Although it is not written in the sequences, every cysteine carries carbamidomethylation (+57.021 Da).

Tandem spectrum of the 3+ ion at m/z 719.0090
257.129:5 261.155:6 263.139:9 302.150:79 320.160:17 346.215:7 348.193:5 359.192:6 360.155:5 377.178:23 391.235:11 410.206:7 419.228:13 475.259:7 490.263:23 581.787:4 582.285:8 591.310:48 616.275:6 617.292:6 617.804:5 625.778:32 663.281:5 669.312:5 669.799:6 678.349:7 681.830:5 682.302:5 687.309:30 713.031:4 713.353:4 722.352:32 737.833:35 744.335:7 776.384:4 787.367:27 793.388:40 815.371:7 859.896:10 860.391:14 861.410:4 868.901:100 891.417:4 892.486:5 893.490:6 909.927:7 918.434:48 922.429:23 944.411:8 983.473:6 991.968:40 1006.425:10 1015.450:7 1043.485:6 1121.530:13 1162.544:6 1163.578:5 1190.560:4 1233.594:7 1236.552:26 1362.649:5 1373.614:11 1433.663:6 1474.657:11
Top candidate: ATFVYVTHDQAEAMTLSDR 99%
Mods: none; Calculated mass: 2154.0052 Da; Precursor error: +0.0 ppm; Intensity explained: 76%; Protein: Sugar ABC transporter, ATP-binding protein (MXAN_7225, Q1CW85); Position in protein: 186-204; Residues whose order the peaks leave open: A1-T2, S17-R19
Interpreted peaks:
257.129 5 ?
261.155 6 ?
263.139 9 VY internal
302.150 79 b3-H2O
320.160 17 b3
346.215 7 ?
348.193 5 TFV internal
359.192 6 ?
360.155 5 y3-NH3
377.178 23 y3
391.235 11 a4
410.206 7 FVY internal
419.228 13 b4
475.259 7 ?
490.263 23 y4
581.787 4 ?
582.285 8 ?
591.310 48 y5
616.275 6 ?
617.292 6 ?
617.804 5 ?
625.778 32 ?
663.281 5 ?
669.312 5 ?
669.799 6 ?
678.349 7 ?
681.830 5 ?
682.302 5 ?
687.309 30 y12²⁺
713.031 4 ?
713.353 4 ?
722.352 32 y6
737.833 35 y13²⁺
744.335 7 ?
776.384 4 ?
787.367 27 y14²⁺
793.388 40 y7
815.371 7 ?
859.896 10 y15-H2O²⁺
860.391 14 y15-NH3²⁺
861.410 4 ?
868.901 100 y15²⁺
891.417 4 ?
892.486 5 ?
893.490 6 ?
909.927 7 y16-NH3²⁺
918.434 48 y16²⁺
922.429 23 y8
944.411 8 ?
983.473 6 ?
991.968 40 y17²⁺
1006.425 10 ?
1015.450 7 ?
1043.485 6 ?
1121.530 13 y10
1162.544 6 b10
1163.578 5 ?
1190.560 4 ?
1233.594 7 b11
1236.552 26 y11
1362.649 5 ?
1373.614 11 y12
1433.663 6 b13
1474.657 11 y13

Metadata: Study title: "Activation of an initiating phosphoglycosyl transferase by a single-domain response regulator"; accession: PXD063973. Organism(s): Myxococcus xanthus DK 1622. Sample conditions: strain: DK1622 background; material: cells. The digest was prepared with trypsin. MS2 spectra: HCD, acquired on Orbitrap Exploris 480.